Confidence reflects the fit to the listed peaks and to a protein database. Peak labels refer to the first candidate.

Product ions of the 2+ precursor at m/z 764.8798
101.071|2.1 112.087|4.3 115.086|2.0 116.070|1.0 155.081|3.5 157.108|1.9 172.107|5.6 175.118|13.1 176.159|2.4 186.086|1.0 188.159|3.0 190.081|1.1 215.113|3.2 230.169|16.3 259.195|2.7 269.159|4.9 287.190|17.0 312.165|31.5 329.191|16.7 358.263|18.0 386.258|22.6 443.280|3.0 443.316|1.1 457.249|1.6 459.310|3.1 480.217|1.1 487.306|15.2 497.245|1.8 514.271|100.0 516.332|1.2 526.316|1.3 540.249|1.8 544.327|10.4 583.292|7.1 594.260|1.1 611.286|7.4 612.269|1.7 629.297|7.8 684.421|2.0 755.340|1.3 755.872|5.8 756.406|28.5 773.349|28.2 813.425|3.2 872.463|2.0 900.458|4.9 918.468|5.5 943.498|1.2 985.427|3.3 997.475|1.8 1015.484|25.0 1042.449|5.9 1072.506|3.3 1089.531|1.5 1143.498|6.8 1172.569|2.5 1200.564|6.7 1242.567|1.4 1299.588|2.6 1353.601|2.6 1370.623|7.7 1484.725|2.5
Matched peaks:
ion	m/z
Q immonium	101.071
R-17 immonium	112.087
internal-GP	155.081
y1-18	157.108
y1	175.118
internal-GQ	186.086
y2-17	215.113
tag ion	230.169
a1	259.195
b1	287.190
y3-17	312.165
y3	329.191
a2	358.263
b2	386.258
y4	457.249
a3	459.310
b3	487.306
y5-17	497.245
y5	514.271
a4	516.332
b4-18	526.316
b4	544.327
y6-17	612.269
y6	629.297
y8-18	755.340
parent-18(2+)	755.872
b6	756.406
y8	773.349
b7	813.425
a8	872.463
b8	900.458
y10	985.427
b9-18	997.475
b9	1015.484
y11	1042.449
b10	1072.506
y12	1143.498
a11	1172.569
b11	1200.564
y13	1242.567
Potential peptides: {"[+229.1629]-GVTGPDGSN[+0.9840]GQPGR": "99%"}
Modified residues: a TMT 6/10/11-plex tag on the N-terminus and deamidation on N9; Theoretical neutral mass: 1527.7480 Da; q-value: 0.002; Source protein: Uncharacterized protein (NEMVEDRAFT_v1g60560, A7RHL0); Protein positions: 308-321

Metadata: Species sampled: Nematostella vectensis. Sample conditions: material: decellularized mesoglea (extracellular matrix). Cleaved with trypsin. Acquired on Q Exactive.